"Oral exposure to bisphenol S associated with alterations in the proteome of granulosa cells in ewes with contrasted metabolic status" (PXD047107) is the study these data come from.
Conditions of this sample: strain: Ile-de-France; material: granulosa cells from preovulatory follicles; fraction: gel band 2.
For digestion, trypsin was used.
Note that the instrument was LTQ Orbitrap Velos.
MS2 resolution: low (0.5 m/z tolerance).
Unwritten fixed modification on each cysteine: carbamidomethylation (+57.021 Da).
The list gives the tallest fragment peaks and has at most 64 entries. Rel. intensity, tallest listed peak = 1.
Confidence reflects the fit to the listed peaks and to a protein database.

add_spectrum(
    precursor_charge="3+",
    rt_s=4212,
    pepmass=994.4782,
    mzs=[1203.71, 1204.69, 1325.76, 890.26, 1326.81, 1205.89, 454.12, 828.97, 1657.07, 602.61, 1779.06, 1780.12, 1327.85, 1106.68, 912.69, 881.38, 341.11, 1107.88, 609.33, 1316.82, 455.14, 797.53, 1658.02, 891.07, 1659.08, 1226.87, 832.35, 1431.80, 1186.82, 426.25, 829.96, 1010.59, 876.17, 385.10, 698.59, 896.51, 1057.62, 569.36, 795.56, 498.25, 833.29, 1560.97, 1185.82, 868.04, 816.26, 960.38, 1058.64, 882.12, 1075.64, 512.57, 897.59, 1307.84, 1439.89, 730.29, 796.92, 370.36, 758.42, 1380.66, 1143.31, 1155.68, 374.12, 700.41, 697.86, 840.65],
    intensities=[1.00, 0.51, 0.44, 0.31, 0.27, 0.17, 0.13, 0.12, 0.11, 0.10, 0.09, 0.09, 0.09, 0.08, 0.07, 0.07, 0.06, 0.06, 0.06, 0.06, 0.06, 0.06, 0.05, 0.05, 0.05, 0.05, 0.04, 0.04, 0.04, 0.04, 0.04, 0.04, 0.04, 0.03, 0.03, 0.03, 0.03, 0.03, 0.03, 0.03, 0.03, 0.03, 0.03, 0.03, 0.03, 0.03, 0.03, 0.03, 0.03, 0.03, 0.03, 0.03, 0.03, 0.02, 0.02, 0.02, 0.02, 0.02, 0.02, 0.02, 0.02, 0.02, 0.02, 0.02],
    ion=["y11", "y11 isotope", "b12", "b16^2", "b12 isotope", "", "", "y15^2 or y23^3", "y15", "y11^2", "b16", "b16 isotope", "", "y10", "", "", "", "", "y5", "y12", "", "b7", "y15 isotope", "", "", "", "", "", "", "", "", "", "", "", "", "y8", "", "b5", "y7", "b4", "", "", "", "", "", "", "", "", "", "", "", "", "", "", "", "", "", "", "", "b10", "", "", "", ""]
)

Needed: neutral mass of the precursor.
2980.413 Da; that is (m/z − 1.00728) times 3.

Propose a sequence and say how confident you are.
  SHCIAEVDKDAVPENLPPLTADFAEDK: very strong, 99%

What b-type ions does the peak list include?
b4, b5, b7, b10, b12 and b16.

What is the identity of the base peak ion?
mz=1203.71; ion=y11; description=the last 11 residues (PPLTADFAEDK), charge 1+

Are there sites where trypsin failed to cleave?
1, located after K9.

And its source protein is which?
Albumin (ALB, P14639), residues 310 to 336; the same sequence is also encoded elsewhere (other genes: 1).